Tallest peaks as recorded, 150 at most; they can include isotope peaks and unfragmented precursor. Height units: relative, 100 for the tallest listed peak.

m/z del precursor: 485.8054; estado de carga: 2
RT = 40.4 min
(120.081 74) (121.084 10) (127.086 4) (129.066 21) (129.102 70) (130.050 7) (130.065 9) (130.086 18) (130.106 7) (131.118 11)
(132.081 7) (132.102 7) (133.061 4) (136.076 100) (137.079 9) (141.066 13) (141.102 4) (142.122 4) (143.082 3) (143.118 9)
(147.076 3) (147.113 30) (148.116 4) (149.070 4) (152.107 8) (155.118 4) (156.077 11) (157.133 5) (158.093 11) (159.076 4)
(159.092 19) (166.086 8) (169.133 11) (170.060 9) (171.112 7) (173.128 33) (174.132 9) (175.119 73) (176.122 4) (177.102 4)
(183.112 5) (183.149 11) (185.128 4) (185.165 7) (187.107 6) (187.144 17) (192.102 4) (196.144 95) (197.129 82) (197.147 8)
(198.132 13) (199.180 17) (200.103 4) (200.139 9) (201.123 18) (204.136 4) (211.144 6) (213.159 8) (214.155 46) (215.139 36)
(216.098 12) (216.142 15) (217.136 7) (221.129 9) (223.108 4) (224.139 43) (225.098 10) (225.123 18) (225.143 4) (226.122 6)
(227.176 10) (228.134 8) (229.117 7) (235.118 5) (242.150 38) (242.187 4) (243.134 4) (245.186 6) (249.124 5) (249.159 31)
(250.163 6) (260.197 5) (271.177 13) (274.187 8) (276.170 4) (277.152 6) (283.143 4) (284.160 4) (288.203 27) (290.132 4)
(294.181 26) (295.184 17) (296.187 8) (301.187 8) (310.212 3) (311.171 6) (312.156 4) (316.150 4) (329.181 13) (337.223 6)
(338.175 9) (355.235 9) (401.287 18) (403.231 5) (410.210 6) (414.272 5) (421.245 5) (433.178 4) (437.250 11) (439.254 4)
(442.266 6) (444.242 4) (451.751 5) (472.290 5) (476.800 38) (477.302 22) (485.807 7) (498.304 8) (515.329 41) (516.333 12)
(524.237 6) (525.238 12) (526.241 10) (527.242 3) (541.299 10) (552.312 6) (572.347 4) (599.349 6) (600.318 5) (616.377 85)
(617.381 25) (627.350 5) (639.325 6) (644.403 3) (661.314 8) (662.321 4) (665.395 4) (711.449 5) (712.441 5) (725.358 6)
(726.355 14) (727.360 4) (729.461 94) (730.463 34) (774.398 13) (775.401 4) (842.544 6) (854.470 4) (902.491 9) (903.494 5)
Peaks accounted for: 158.093 y1-NH3; 175.119 y1; 176.122 y1 M+1; 214.155 a2; 224.139 b2-H2O; 225.123 b2-NH3; 225.143 b2-H2O M+1; 242.150 b2; 271.177 y2-NH3; 288.203 y2; 311.171 internal LTN-H2O; 329.181 internal LTN; 337.223 b3-H2O; 355.235 b3; 401.287 y3; 439.254 b4-NH3; 442.266 internal LLTN; 476.800 prec-H2O++; 477.302 prec-H2O++ M+1; 485.807 prec++; 498.304 y4-NH3; 515.329 y4; 516.333 y4 M+1; 552.312 b5-H2O; 599.349 y5-NH3; 616.377 y5; 617.381 y5 M+1; 665.395 b6-H2O; 711.449 y6-H2O; 712.441 y6-NH3; 729.461 y6; 730.463 y6 M+1; 842.544 y7
Interpretation: QLLTNILR (0.99)
Modifications: none; Bonds covered: 7 of 7; Order not fixed by the main ion series: none

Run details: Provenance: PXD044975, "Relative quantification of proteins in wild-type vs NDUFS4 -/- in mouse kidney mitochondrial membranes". The sample material stems from Mus musculus. Sample details: material: kidney mitochondrial membranes; genotype: wild type; health: healthy; time: age 4-5 weeks. The peptides come from proteins digested with trypsin. Instrument: Q Exactive HF (fragmentation by HCD).